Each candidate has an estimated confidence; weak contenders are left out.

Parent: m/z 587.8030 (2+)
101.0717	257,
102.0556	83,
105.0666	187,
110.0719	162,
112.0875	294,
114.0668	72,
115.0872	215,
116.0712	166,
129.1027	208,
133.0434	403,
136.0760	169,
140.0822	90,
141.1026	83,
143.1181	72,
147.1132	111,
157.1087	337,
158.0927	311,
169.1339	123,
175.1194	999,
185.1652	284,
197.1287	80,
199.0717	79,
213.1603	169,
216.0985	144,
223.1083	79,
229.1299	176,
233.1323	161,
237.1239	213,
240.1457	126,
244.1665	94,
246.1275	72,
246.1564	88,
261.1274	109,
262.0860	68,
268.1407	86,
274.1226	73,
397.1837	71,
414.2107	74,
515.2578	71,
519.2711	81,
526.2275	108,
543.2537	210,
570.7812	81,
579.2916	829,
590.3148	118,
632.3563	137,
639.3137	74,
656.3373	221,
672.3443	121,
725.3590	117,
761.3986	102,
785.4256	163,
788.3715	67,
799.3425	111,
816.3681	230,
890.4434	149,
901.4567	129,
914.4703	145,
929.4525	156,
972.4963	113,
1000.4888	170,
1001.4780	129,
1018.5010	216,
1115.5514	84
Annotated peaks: 175.1194 [y1]; 579.2916 [precursor-NH3 2+]; 133.0434 [C(cam) immonium]; 157.1087 [y1-H2O]; 158.0927 [y1-NH3]; 112.0875 [R-NH3 immonium]; 101.0717 [Q immonium]; 816.3681 [b6]; 656.3373 [b5]; 1018.5010 [y8]; 543.2537 [b4]; 229.1299 [y2-NH3]; 1000.4888 [b8]; 929.4525 [b7]; 890.4434 [y7]; 632.3563 [y5]; 1001.4780 [y8-NH3]; 901.4567 [a7]; 972.4963 [a8]; 799.3425 [b6-NH3]; 526.2275 [b4-NH3]; 761.3986 [y6]; 246.1564 [y2]; 268.1407 [b2-NH3]; 102.0556 [E immonium]; 519.2711 [y4]; 414.2107 [b3]; 639.3137 [b5-NH3]; 274.1226 [internal-LC[+57.0215]]; 246.1275 [internal-LC[+57.0215]-CO]; 397.1837 [b3-NH3]; 515.2578 [a4]; 788.3715 [a6]
Rank 1: RQEELC[+57.0215]LAR (prob. 99%)
Formula: C47H83N17O16S | Error: -0.8 ppm | Share of listed intensity explained: 62% | Backbone bonds with an ion: 8 of 8 | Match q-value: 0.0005

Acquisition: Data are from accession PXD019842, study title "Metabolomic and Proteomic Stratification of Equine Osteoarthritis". The sample was sourced from Equus caballus. Recorded for this sample: material: synovial fluid; extract: native (no depletion). Protease for the digest: trypsin. Measured on Q Exactive.